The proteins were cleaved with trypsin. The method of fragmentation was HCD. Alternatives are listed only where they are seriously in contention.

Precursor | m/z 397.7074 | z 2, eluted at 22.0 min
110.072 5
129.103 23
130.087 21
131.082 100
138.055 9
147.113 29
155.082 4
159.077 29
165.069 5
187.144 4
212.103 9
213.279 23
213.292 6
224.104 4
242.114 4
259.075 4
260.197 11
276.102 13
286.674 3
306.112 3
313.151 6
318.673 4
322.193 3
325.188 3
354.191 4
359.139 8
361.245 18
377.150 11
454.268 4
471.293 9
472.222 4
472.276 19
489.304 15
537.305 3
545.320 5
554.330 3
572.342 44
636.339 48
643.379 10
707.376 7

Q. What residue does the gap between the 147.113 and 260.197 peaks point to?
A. Peak-to-peak difference 113.084; matches leucine or isoleucine (L/I), residue mass 113.084.

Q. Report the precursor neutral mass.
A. (m/z − 1.00728) × 2 = 793.400 Da.

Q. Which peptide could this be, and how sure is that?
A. SAM(+15.99)QTLK (prob. 99%)

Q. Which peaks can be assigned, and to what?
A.
129.103	y(1)-H2O
130.087	y(1)-NH3
131.082	a(2)
147.113	y(1)
159.077	b(2)
242.114	b(3)-CH4SO
260.197	y(2)
276.102	internal M(+15.99)Q
286.674	y(5)-CH4SO 2+
306.112	b(3)
318.673	y(5) 2+
322.193	y(6)-CH4SO 2+
354.191	y(6) 2+
359.139	internal M(+15.99)QT-H2O
361.245	y(3)
377.150	internal M(+15.99)QT
471.293	y(4)-H2O
472.276	y(4)-NH3
489.304	y(4)
572.342	y(5)-CH4SO
636.339	y(5)
643.379	y(6)-CH4SO
707.376	y(6)

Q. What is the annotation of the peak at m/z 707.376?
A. At m/z 707.376 the ion is y(6), which denotes the last 6 residues (AMQTLK), charge 1+.

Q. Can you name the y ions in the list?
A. y1, y2, y3, y4, y5 and y6.

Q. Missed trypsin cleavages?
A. Zero missed sites.